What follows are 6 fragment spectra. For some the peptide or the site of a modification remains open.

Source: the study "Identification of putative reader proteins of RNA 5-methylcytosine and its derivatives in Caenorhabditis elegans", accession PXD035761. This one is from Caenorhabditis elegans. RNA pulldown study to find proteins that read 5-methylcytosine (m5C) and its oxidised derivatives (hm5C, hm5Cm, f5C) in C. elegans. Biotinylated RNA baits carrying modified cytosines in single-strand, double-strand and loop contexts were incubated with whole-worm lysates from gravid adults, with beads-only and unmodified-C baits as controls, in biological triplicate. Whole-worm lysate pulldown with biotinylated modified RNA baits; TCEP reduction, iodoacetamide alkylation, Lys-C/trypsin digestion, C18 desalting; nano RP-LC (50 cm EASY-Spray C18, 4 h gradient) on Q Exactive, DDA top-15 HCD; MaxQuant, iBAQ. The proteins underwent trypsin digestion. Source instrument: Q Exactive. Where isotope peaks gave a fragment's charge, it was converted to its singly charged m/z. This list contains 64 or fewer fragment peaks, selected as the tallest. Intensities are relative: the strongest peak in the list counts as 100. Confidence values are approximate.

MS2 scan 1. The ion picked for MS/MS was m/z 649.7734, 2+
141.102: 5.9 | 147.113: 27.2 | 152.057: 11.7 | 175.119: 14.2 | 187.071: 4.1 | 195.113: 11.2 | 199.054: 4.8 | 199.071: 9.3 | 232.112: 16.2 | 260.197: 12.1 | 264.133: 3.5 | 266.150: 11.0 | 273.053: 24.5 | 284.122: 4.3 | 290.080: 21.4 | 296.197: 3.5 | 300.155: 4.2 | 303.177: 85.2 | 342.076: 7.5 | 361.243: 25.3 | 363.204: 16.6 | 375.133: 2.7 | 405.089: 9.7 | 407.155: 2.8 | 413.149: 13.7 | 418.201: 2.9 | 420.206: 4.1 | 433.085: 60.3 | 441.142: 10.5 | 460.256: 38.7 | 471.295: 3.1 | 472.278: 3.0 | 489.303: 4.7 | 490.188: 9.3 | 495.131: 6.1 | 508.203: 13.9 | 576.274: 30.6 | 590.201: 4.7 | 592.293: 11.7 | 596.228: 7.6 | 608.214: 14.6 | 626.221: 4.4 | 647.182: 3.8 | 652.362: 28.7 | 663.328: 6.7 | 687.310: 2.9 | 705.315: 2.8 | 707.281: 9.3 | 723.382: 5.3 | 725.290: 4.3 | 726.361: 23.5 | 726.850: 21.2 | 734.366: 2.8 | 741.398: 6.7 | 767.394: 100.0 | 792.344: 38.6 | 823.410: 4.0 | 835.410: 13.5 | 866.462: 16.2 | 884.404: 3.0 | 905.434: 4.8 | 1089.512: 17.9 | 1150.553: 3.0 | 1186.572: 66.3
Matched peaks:
y1 +K	147.113
y2 +L	260.197
y3 +T	361.243
y4 +Q	489.303
y5 +Y	652.362
y6 +D	767.394
y7 +V	866.462
b2 +C[Pyro-carbamidomethyl]E	273.053
b3 +C[Carbamidomethyl]	433.085
b5 +VD	647.182
y4-18	471.295
y4-17	472.278
a3	405.089
C[Carbamidomethyl]VD internal	375.133
DYQ internal	407.155
DYQT internal	508.203
Sequence: C[Pyro-carbamidomethyl]EC[Carbamidomethyl]VDYQTLK (leaning)

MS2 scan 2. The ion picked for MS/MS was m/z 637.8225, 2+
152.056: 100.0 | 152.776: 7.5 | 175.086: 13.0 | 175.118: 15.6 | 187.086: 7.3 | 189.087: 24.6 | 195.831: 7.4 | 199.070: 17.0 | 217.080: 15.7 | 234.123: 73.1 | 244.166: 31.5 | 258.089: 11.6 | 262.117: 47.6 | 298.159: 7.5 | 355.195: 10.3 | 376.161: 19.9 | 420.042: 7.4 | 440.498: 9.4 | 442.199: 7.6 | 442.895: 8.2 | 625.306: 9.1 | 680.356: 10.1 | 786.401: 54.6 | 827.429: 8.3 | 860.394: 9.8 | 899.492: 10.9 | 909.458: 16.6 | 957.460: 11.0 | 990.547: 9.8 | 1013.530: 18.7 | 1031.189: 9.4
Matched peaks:
y2 +PK	244.166
y7	786.401
y8 +I	899.492
y9 +N	1013.530
b2 +NF	262.117
b3 +N	376.161
y3-17	355.195
a2	234.123
Sequence: NFNIGQ[Deamidated]DIQPK (tentative); else NFNIGQDIQ[Deamidated]PK (doubtful)
Positional isomers that this scan does not fully resolve.

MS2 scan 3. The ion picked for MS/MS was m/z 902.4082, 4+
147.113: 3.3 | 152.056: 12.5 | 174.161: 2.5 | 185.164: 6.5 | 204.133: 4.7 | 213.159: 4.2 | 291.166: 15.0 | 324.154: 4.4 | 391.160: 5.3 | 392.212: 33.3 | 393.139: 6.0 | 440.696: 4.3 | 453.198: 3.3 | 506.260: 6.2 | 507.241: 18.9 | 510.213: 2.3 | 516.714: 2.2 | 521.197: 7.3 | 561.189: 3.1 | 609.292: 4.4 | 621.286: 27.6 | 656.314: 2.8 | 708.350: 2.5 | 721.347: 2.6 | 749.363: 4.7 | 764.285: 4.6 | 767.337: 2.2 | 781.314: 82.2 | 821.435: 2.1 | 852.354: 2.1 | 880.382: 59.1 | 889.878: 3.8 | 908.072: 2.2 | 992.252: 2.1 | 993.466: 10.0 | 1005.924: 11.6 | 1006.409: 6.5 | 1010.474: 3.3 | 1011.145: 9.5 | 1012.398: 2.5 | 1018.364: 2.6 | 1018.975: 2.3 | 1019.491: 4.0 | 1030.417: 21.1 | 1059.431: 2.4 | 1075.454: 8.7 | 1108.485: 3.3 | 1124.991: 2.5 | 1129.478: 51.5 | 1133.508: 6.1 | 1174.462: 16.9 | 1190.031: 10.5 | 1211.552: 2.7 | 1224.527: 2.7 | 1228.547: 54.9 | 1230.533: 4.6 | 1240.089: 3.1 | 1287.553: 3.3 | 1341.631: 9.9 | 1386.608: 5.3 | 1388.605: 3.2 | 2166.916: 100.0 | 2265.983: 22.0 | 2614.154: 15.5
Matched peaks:
y1 +K	147.113
y2 +G	204.133
y3 +S	291.166
y4 +T	392.212
y5 +N[Deamidated]	507.241
y6 +N	621.286
y7 +C[Carbamidomethyl]	781.314
y7^2+	391.160
y8 +V	880.382
y8^2+	440.696
y9 +I	993.466
y10 +D	1108.485
y17^2+	1005.924
y19 +GV	2166.916
y20 +V	2265.983
y20^2+	1133.508
y21^2+ +L	1190.031
y27^3+	1010.474
b4	393.139
b5 +Q	521.197
b10	1030.417
b11 +V	1129.478
b12 +V	1228.547
b13 +L	1341.631
b24	2614.154
y7-17	764.285
y19-17^2+	1075.454
y20-17^2+	1124.991
b6-17	561.189
b10-18	1012.398
VL-28 internal	185.164
VL internal	213.159
PPE internal	324.154
PPEE internal	453.198
Sequence: GGYDQGPPEEVVLVGVFSHQC[Carbamidomethyl]QDDIVC[Carbamidomethyl]NN[Deamidated]TSGK (leaning); else GGYDQGPPEEVVLVGVFSHQC[Carbamidomethyl]QDDIVC[Carbamidomethyl]N[Deamidated]NTSGK (doubtful)
Positional isomers that this scan does not fully resolve.

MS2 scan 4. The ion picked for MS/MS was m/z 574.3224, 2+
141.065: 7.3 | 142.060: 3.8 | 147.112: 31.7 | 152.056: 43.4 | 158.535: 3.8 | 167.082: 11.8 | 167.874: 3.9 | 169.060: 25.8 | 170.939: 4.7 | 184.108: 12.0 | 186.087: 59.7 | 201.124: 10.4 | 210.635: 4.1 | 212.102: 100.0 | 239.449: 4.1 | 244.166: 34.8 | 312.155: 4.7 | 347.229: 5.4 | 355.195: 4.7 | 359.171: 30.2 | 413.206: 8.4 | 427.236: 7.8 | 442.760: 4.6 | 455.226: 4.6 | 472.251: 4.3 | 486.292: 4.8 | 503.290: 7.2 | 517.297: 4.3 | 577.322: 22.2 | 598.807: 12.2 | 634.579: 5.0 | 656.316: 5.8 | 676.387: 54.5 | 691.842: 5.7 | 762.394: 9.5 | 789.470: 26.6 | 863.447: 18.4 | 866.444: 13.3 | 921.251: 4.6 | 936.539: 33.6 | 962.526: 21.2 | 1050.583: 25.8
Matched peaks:
y1 +K	147.112
y3 +TV	347.229
y5 +TE	577.322
y6 +V	676.387
y7 +I	789.470
y8 +F	936.539
y9 +N	1050.583
b2 +PN	212.102
b3 +F	359.171
b4 +I	472.251
b4-17	455.226
a2	184.108
VT internal	201.124
Sequence: PNFIVTETVK (confident)

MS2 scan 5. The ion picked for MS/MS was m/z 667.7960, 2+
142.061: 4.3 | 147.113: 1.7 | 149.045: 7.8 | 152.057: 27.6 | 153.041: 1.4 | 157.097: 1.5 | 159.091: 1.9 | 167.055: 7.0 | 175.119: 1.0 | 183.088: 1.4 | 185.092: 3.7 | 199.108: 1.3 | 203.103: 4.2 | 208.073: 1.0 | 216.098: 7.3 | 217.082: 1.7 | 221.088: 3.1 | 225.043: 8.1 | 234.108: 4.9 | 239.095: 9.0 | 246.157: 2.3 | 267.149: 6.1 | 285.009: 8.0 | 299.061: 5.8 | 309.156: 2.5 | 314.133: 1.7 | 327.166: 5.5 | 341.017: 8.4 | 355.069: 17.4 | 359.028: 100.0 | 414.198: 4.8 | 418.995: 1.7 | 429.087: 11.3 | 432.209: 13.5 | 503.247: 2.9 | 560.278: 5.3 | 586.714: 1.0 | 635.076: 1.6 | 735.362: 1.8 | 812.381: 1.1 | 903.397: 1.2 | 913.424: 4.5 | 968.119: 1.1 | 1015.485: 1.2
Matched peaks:
y2 +QS	234.108
y4 +PT	432.209
y5 +A	503.247
b2 +TT	203.103
y2-18	216.098
y2-17	217.082
y4-18	414.198
b2-18	185.092
b3-18	314.133
imm W	159.091
Sequence: TTEEWANAPTQS (fairly confident)

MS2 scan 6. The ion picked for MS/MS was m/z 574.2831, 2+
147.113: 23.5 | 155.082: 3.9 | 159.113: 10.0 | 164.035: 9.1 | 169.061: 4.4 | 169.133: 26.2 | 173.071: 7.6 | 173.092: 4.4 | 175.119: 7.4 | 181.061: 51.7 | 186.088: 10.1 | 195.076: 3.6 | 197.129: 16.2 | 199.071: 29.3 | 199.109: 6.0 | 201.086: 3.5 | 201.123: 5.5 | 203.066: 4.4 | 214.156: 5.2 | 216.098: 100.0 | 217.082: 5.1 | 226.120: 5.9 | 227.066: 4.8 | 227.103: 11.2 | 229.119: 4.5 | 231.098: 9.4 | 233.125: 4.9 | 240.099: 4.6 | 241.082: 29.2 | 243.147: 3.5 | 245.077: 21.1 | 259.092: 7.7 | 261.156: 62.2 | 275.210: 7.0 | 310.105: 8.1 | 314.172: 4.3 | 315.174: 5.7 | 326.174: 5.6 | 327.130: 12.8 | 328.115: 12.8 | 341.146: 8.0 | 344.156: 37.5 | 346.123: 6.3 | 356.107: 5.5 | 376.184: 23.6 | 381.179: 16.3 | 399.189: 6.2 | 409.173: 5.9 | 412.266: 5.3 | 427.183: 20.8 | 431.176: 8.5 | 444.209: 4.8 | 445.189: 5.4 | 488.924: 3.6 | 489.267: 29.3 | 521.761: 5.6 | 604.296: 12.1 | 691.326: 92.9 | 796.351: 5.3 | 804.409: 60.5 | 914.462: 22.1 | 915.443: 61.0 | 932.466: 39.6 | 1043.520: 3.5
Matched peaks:
y1 +K	147.113
y2 +N	261.156
y3 +D	376.184
y4 +L	489.267
y5 +D	604.296
y6 +S	691.326
y7 +L	804.409
y8 +Q	932.466
b2 +SQ	216.098
b3 +Q	344.156
y2-18	243.147
y8-18	914.462
y8-17	915.443
y9-18^2+	521.761
b2-17	199.071
b3-17	327.130
LS internal	201.123
SD internal	203.066
DL internal	229.119
SDLD internal	431.176
QLSD internal	444.209
Sequence: SQQLSDLDNK (confident)